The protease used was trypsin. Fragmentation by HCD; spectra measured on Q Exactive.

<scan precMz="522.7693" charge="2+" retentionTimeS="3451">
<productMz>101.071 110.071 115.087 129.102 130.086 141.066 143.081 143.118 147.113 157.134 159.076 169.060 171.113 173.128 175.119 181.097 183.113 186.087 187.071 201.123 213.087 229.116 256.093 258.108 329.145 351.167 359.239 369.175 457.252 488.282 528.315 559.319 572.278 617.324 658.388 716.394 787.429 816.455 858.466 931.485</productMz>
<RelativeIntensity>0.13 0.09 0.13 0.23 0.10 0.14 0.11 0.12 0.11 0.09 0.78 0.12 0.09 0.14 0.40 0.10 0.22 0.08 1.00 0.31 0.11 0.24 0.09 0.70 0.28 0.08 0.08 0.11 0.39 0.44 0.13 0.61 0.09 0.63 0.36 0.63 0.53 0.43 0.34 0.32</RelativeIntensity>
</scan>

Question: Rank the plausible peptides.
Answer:
1. DAAAVEELAR, probability 0.99

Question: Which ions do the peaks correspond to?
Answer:
* 175.119 = y1 +R
* 359.239 = y3 +LA
* 488.282 = y4 +E
* 617.324 = y5 +E
* 716.394 = y6 +V
* 787.429 = y7 +A
* 858.466 = y8 +A
* 187.071 = b2 +DA
* 258.108 = b3 +A
* 329.145 = b4 +A
* 169.060 = b2-18
* 159.076 = a2
* 115.087 = internal-AA-28
* 143.081 = internal-AA
* 143.118 = internal-AV-28
* 171.113 = internal-AV
Looks chimeric with: LDGTVAALER, 2+, precursor 522.79. Ions: b2 229.116, y5 559.319, y6 658.388, y8 816.455, y9 931.485